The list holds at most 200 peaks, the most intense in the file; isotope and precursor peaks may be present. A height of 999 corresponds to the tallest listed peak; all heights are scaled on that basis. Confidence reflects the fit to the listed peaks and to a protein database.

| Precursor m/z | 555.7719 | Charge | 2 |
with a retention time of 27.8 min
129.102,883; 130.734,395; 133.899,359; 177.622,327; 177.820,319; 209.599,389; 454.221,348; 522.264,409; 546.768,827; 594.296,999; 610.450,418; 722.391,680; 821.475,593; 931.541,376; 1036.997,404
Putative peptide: EC[+57.0215]VKSGQFR
Certainty: 0.90
Lower-ranked matches: -
PTMs: carbamidomethylation on C2; Mass error: +0.4 ppm; Explained intensity: 40%; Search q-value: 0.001
Explained peaks:
mz,ion
546.77,p-H2O(2+)
594.30,y5
722.39,y6
821.48,y7

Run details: Species listed for the study: Leishmania tarentolae and Trypanosoma cruzi cruzi. Protease: trypsin. The peptides were measured on Q Exactive.